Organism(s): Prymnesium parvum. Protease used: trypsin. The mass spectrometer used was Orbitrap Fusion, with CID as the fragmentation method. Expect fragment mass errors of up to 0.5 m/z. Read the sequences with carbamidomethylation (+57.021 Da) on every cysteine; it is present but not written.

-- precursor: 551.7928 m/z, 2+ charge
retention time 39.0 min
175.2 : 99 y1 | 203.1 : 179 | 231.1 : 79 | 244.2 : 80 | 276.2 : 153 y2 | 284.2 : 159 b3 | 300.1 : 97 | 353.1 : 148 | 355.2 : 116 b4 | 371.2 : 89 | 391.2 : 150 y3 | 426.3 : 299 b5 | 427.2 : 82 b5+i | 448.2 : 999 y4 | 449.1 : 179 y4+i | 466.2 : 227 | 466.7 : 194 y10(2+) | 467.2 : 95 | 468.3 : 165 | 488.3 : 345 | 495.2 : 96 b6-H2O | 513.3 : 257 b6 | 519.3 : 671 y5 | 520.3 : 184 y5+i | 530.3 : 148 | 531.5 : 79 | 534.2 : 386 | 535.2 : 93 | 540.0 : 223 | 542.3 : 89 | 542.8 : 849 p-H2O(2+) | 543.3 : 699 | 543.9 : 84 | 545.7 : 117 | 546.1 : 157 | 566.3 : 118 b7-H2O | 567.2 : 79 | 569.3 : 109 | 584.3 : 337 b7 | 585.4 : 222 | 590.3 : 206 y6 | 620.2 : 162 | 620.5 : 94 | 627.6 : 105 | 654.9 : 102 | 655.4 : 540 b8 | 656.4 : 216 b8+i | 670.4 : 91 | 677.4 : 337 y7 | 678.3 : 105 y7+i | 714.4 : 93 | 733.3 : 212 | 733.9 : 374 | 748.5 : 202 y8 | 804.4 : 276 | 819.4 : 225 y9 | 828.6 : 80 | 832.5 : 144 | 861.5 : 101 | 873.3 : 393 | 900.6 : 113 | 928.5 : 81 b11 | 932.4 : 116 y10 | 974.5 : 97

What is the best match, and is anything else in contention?
GIIAASAAGDTR
Posterior probability: 99%